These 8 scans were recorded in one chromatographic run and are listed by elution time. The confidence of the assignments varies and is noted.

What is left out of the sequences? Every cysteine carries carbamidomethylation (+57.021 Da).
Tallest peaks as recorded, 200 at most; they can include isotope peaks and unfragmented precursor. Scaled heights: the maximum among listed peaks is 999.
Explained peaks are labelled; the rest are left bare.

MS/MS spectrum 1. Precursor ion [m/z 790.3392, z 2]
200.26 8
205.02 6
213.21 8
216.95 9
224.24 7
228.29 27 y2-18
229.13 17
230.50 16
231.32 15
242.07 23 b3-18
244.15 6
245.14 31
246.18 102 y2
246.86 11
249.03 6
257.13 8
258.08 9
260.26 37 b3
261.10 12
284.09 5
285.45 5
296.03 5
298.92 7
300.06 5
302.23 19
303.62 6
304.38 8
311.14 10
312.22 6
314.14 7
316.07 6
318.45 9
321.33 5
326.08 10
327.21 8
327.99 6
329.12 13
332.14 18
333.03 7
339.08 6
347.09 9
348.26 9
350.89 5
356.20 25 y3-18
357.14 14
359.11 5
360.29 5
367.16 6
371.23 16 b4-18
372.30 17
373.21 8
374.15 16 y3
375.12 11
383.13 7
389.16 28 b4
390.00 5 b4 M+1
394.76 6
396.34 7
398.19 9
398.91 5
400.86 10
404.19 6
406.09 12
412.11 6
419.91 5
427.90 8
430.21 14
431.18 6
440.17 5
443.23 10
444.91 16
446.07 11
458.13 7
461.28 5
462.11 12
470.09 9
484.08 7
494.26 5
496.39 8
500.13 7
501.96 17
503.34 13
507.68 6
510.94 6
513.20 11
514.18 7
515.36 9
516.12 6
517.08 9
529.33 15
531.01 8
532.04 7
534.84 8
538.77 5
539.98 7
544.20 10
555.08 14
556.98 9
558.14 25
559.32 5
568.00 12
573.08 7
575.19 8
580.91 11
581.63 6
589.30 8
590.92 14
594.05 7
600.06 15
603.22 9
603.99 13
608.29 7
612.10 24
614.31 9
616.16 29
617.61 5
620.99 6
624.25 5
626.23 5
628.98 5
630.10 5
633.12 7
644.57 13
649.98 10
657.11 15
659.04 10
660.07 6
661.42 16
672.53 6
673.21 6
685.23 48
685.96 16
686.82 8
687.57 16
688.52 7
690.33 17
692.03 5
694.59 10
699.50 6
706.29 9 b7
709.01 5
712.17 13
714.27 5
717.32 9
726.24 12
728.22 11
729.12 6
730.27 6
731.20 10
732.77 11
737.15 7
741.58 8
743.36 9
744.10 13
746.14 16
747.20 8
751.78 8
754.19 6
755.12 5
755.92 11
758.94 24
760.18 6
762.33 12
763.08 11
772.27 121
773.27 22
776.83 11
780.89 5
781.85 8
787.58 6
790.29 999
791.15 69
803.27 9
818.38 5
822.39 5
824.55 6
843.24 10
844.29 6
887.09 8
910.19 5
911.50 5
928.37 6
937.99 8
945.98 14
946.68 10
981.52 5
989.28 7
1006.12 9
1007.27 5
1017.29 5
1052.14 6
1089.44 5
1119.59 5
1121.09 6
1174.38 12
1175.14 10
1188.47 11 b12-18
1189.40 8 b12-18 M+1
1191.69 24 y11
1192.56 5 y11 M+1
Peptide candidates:
1. GSDESDDAKTEAQVQ (very high, 99%)

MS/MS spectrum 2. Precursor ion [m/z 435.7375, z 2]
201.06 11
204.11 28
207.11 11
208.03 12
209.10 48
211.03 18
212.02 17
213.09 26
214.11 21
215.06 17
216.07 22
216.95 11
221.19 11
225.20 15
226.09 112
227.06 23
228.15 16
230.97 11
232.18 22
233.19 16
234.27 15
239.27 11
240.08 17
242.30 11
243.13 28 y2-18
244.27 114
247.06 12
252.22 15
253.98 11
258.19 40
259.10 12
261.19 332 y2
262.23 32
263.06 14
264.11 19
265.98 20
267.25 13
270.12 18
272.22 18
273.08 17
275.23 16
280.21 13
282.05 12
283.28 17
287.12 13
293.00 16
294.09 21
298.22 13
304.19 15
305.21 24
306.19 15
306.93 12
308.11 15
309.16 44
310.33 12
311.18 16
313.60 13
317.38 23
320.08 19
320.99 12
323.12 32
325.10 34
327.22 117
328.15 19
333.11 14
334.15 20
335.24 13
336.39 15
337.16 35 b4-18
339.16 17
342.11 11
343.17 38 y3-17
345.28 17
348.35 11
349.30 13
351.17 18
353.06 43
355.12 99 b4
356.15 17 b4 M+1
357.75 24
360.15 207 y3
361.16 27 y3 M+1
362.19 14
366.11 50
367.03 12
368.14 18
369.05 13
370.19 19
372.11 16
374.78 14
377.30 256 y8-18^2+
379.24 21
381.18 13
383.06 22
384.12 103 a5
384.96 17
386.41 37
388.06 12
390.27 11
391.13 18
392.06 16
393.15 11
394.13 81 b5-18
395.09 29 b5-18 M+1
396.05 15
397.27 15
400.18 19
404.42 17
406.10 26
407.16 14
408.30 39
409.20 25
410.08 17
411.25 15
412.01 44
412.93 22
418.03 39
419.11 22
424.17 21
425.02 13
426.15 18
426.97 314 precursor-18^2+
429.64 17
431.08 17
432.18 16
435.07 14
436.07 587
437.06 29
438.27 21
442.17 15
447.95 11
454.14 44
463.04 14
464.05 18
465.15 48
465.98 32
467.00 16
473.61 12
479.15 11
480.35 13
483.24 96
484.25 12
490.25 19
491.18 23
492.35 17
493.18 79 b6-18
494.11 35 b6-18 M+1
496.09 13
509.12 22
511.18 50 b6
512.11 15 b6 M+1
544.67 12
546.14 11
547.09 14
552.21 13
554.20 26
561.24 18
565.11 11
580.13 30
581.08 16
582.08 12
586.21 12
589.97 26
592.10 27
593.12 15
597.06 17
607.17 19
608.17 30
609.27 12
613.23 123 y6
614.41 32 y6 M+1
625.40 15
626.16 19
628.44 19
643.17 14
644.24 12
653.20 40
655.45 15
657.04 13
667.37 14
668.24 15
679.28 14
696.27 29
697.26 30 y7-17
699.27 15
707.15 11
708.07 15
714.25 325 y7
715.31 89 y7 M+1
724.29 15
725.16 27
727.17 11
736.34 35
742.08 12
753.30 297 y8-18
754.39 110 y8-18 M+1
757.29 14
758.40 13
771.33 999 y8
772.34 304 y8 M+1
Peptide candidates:
1. VGTD(-18.01)GVVNK (high, 85%)

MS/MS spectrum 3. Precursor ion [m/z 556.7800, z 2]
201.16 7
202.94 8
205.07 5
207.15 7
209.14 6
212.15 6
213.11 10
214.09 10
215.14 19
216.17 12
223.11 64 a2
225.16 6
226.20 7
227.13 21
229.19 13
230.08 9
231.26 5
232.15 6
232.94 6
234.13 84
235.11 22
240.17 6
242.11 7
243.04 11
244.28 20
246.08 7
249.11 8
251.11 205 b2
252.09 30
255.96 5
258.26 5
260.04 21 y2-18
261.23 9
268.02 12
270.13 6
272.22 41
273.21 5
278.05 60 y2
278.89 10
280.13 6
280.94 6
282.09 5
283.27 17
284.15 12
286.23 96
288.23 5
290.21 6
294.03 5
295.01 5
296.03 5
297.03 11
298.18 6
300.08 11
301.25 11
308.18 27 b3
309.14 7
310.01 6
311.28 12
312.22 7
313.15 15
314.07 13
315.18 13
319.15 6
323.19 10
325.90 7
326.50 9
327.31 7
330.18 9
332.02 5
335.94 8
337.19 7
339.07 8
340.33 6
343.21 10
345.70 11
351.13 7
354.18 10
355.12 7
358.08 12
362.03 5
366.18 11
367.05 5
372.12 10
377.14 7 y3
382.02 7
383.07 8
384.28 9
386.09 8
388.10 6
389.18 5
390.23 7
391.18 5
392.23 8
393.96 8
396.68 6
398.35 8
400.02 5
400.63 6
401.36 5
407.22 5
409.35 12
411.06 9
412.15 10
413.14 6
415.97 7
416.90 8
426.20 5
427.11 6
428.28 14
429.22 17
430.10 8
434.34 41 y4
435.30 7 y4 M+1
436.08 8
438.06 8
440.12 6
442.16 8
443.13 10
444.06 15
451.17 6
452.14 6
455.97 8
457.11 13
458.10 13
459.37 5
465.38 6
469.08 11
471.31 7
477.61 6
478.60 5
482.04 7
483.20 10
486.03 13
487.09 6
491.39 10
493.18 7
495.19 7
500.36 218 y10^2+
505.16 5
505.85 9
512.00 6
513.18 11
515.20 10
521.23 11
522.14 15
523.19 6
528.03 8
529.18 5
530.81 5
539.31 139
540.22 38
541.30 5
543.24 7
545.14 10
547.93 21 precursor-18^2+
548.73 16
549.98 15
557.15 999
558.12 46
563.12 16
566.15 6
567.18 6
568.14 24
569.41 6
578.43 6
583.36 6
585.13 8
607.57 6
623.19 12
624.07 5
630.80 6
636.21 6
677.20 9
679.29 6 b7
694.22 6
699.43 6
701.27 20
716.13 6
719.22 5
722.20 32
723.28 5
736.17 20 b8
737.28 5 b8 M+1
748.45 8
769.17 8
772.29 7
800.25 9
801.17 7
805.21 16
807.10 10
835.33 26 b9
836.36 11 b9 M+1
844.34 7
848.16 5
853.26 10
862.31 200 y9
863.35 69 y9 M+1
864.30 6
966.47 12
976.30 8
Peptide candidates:
1. LHGGANEGVMK (very high, 99%)

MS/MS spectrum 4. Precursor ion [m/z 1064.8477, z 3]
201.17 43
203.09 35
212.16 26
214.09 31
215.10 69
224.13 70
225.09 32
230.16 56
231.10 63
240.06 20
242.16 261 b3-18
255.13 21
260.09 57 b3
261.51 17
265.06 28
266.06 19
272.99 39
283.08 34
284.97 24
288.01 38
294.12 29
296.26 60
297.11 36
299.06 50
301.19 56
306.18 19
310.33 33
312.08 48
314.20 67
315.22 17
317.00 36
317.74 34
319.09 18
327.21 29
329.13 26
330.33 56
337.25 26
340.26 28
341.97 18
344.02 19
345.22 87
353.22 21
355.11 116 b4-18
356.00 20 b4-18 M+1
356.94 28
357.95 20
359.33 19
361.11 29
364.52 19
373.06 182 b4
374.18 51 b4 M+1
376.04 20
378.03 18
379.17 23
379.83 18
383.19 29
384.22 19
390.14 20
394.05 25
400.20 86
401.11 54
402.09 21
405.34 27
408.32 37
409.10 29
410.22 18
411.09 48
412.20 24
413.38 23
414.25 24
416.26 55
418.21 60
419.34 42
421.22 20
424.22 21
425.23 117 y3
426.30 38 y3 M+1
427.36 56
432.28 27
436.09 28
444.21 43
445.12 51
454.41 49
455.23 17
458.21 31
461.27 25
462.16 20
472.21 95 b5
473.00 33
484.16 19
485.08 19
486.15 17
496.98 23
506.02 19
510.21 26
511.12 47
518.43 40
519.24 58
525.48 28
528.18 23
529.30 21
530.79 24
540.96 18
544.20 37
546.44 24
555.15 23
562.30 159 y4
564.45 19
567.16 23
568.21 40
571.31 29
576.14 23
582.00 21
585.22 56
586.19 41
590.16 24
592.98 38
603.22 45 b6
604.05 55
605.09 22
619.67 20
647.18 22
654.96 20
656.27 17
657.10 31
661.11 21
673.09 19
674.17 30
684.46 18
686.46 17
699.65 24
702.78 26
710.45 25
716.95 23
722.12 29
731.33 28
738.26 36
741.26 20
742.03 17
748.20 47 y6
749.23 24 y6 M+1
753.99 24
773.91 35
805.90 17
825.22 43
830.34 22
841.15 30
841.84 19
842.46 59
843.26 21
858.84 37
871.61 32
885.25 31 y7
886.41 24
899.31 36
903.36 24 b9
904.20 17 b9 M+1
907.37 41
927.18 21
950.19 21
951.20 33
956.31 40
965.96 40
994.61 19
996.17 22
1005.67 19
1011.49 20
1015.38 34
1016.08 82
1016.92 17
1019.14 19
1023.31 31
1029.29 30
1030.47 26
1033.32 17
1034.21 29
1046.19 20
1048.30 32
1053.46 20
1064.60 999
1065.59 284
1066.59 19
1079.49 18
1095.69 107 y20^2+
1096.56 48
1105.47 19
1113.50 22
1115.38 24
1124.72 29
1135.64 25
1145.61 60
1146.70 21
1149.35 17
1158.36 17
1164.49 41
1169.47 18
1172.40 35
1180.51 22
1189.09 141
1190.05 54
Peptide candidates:
1. GTTLVMVNSVCGCAGGIARPAAYHSVHYDK as its M+1 isotope (high, 95%)

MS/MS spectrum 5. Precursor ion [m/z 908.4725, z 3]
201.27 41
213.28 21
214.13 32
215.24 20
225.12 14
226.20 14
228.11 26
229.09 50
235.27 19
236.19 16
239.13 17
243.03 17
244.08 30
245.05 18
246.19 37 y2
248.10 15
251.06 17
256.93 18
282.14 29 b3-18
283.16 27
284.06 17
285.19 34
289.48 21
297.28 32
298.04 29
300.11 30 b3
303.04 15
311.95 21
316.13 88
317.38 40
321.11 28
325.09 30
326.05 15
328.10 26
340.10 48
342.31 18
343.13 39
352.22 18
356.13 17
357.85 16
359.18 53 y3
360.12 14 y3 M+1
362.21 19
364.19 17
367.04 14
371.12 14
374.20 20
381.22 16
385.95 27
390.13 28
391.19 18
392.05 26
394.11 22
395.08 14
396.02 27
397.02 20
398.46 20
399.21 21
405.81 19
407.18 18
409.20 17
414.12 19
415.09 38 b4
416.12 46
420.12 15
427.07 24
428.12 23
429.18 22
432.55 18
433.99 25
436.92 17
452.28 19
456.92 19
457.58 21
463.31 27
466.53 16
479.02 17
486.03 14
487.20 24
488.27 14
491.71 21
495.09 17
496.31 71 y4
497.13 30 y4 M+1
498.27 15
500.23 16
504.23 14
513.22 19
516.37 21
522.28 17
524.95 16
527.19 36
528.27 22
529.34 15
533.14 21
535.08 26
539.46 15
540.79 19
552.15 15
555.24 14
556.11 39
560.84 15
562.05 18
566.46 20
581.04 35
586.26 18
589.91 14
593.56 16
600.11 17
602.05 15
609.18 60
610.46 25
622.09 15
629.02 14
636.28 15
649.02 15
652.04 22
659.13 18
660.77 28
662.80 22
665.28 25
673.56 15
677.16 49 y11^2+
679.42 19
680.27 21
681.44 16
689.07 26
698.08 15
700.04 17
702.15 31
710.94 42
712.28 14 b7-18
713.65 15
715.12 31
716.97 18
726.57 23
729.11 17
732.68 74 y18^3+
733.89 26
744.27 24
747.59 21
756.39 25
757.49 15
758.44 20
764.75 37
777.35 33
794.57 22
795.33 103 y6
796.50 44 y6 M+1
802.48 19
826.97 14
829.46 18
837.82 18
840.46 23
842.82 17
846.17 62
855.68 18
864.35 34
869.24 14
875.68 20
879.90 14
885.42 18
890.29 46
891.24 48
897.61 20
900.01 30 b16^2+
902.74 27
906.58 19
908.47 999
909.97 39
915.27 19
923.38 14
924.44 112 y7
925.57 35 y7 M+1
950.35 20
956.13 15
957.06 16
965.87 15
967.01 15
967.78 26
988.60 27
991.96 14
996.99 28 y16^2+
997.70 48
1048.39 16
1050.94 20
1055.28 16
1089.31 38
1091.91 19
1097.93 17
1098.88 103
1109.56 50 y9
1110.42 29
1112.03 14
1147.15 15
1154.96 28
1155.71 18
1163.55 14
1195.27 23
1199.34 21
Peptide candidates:
1. VSIDISDHFNKLEDGKEWLHIAR as its M+1 isotope (high, 95%)

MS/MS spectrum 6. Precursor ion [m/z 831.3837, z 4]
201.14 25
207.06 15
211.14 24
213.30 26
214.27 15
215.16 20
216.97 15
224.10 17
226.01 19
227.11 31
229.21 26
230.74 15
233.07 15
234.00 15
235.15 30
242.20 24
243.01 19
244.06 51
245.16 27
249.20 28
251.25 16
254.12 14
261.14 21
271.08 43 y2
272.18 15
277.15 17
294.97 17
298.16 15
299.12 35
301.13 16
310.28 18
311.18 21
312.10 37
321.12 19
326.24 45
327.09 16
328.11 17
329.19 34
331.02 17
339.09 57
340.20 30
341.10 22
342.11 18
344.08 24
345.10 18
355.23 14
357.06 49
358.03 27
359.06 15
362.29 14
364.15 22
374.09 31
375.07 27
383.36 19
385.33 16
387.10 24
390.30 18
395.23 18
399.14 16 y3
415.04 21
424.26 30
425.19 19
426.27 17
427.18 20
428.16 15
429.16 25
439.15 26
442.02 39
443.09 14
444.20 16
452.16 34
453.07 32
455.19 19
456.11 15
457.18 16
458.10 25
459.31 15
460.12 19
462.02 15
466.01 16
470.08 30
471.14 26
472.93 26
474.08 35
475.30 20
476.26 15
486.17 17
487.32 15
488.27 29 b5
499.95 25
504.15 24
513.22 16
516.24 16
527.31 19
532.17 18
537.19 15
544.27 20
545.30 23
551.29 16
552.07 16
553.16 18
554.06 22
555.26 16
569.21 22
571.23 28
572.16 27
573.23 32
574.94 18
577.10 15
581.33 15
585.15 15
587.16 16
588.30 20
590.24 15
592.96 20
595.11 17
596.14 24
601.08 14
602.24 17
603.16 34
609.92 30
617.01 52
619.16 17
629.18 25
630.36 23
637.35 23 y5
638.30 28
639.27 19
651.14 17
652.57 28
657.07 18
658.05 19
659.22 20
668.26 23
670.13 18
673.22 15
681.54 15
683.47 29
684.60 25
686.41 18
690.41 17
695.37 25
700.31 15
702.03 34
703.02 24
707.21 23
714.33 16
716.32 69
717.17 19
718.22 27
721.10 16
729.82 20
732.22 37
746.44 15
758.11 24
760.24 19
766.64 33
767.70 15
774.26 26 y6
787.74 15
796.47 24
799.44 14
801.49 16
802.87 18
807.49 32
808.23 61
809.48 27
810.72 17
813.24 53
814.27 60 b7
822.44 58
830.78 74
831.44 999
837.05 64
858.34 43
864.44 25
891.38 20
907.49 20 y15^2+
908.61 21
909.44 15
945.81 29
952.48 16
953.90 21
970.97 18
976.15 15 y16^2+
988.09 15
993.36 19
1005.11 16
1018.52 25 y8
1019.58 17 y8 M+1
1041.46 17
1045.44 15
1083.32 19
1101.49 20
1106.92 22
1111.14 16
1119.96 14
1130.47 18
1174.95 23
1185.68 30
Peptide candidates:
1. EGTSIYYSPEDEHVLDVLQQMIHHTQHD as its M+1 isotope (low, 55%)
2. EGTSIYYSPEDEHVLDVLQ(+0.98)QMIHHTQHD (very low, 15%)
3. EGTSIYYSPEDEHVLDVLQQ(+0.98)MIHHTQHD (very low, 15%)

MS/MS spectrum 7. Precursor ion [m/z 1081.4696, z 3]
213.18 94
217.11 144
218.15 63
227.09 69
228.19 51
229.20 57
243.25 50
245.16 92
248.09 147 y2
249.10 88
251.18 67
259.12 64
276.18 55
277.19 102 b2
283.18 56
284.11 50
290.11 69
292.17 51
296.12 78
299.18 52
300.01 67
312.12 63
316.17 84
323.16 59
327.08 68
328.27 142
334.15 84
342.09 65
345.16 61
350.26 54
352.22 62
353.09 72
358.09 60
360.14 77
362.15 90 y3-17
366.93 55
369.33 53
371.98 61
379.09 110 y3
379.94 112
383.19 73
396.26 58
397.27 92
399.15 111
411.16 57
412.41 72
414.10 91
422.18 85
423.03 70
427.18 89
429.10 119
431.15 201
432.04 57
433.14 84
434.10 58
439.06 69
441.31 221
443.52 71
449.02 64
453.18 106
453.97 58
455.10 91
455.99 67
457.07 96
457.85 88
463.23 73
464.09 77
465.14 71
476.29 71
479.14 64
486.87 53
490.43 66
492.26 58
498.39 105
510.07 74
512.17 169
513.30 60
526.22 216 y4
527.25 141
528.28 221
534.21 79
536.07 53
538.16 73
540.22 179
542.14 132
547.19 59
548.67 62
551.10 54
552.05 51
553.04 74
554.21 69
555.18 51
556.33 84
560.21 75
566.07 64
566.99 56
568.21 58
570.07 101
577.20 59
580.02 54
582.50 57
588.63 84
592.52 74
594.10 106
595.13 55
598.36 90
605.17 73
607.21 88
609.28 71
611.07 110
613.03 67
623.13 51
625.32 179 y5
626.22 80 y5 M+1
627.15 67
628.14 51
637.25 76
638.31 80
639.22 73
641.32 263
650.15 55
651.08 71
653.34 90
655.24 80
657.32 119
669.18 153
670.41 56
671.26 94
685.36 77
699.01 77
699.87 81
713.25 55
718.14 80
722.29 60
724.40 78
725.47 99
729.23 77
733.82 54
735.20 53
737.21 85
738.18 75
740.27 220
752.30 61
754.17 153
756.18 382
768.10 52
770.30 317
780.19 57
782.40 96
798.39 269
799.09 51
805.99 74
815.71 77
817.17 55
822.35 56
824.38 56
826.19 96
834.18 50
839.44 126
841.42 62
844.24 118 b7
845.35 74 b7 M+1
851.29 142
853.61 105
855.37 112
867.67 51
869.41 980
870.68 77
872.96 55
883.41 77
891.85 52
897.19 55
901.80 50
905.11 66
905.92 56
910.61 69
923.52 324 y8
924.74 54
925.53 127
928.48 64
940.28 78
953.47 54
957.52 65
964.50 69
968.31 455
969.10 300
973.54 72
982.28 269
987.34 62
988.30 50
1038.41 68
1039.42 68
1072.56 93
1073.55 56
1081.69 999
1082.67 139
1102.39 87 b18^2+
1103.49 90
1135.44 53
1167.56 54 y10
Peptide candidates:
1. LYESFGFQYCEPFADYGEDPNSVFMTK as its M+1 isotope (moderate, 70%)

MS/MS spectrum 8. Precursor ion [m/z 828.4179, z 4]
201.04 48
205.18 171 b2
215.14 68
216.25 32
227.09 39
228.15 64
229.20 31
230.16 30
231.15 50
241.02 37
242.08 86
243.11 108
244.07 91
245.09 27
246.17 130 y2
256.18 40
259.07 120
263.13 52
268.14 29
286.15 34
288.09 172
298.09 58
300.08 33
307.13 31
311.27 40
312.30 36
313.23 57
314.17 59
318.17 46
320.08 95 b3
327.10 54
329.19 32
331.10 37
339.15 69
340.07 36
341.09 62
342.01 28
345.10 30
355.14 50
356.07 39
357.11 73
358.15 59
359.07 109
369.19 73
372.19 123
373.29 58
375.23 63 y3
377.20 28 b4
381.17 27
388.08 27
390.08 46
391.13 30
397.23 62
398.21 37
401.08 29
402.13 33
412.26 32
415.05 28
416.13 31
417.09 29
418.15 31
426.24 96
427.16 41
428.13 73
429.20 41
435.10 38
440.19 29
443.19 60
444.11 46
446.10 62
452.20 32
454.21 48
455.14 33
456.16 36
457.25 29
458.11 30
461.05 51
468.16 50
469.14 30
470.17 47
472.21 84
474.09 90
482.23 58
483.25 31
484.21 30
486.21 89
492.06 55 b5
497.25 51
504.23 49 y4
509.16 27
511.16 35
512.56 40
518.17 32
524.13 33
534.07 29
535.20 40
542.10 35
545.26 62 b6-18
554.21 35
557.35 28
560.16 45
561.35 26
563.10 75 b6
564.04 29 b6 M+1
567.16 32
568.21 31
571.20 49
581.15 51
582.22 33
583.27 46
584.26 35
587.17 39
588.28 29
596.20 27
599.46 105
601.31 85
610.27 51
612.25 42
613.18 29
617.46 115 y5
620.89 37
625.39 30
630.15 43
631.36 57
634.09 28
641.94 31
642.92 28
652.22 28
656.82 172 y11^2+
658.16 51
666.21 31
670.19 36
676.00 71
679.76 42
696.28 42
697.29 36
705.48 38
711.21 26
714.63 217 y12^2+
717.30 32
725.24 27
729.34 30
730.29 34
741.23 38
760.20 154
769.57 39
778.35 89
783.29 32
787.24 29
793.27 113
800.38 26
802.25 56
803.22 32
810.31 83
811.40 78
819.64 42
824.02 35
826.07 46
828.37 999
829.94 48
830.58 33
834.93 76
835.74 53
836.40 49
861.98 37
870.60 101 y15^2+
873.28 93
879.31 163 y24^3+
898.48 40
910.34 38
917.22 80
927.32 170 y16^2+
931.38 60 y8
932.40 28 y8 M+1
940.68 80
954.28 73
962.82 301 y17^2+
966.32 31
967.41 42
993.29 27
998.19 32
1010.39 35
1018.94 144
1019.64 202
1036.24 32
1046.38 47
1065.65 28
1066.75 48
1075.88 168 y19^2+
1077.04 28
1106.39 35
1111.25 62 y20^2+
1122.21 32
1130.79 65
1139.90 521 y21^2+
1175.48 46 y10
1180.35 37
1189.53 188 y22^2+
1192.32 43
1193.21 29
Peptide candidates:
1. GFDGDALEEVGAIIALALKN(+0.98)HEDEGKLEEAR (high, 95%)

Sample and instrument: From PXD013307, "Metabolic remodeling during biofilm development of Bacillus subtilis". The sample under study is from Bacillus subtilis subsp. subtilis NCIB 3610 = ATCC 6051 = DSM 10. Recorded for this sample: strain: NCIB 3610; material: pellicle biofilm cells; time: 32 h. Peptides were produced with trypsin as the protease. Fragmentation was carried out by HCD. Fragment tolerance: 0.5 m/z.